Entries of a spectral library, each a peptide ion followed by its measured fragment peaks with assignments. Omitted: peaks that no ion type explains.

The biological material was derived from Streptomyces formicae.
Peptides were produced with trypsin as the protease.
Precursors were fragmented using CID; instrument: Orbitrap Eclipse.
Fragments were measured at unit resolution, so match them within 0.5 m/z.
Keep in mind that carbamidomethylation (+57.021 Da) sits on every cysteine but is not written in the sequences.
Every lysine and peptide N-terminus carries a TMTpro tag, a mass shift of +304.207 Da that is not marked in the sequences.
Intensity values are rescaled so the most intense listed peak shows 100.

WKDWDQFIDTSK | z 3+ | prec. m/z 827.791
451.3 21 y(1)
519.8 40 b(3)²⁺
538.4 24 y(2)
639.4 38 y(3)
670.5 100 b(5)²⁺
734.4 33 b(6)²⁺
754.4 42 y(4)
808.0 45 b(7)²⁺
864.5 50 b(8)²⁺
867.6 30 y(5)
922.0 57 b(9)²⁺
972.5 14 b(10)²⁺
1014.6 14 y(6)
1016.0 17 b(11)²⁺
1125.6 19 y(7)-NH3
1126.6 13 y(7)-NH3 M+1
1142.6 20 y(7)
1443.7 19 y(9)
Reliability: 99%

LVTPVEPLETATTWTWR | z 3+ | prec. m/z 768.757
361.2 33 y(2)
462.3 45 y(3)
618.5 31 b(3)
648.4 96 y(4)
649.3 27 y(4) M+1
672.3 24 y(11)-H2O²⁺
681.3 26 y(11)²⁺
692.4 22 b(10)²⁺
749.4 38 y(5)
750.4 20 y(5) M+1
814.5 25 b(5)
819.9 41 b(13)-H2O²⁺
850.5 48 y(6)
851.5 33 y(6) M+1
913.0 28 b(14)-H2O²⁺
921.5 26 y(7)
943.6 100 b(6)
944.6 61 b(6) M+1
973.0 59 b(15)²⁺
Reliability: 99%

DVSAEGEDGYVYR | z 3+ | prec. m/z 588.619
338.2 29 y(2)
432.2 21 b(6)²⁺
437.2 20 y(3)
479.7 13 y(8)²⁺
496.8 31 b(7)²⁺
535.4 11 y(9)-H2O²⁺
544.2 12 y(9)²⁺
578.5 16 a(3)
579.7 100 y(10)²⁺
657.4 30 y(5)
658.3 9 y(5) M+1
664.3 33 b(10)²⁺
677.4 34 b(4)
713.9 28 b(11)²⁺
772.4 32 y(6)
806.5 33 b(5)
958.4 16 y(8)
Reliability: 99%

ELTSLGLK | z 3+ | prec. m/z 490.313
282.7 5 y(2)²⁺
311.3 4 y(3)²⁺
367.8 4 y(4)²⁺
411.2 3 y(5)²⁺
415.8 36 b(5)-H2O²⁺
424.8 27 b(5)²⁺
451.4 100 y(1)
453.3 73 b(6)²⁺
509.8 66 b(7)²⁺
564.4 22 y(2)
565.5 4 y(2) M+1
603.4 3 y(3)-H2O
621.5 32 y(3)
622.4 8 y(3) M+1
717.4 7 b(4)-H2O
718.4 2 b(4)-H2O M+1
735.4 10 b(4)
848.5 3 b(5)
905.6 27 b(6) or y(6)-NH3
Reliability: 99%

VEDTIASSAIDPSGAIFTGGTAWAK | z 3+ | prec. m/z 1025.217
451.3 57 y(1)
522.3 66 y(2)
708.4 100 y(3)
709.4 37 y(3) M+1
779.5 34 y(4)
834.9 28 y(14)²⁺
859.9 22 b(15)²⁺
862.5 27 b(5)
880.5 15 y(5)
916.9 23 b(16)²⁺
933.5 30 b(6)
937.5 29 y(6)
975.5 17 y(17)-NH3²⁺ or y(17)-H2O²⁺
994.6 45 y(7)
995.5 25 y(7) M+1
1095.7 18 y(8)
1148.5 20 b(21)²⁺
1174.5 46 b(22)-H2O²⁺
1184.0 17 b(22)²⁺
1224.6 16 y(9)-H2O
1242.6 27 y(9)
1243.6 25 y(9) M+1
1277.1 51 b(23)²⁺
1291.7 96 b(10)
1292.7 77 b(10) M+1
1312.6 49 b(24)²⁺
1406.7 84 b(11)
1407.7 82 b(11) M+1
Reliability: 99%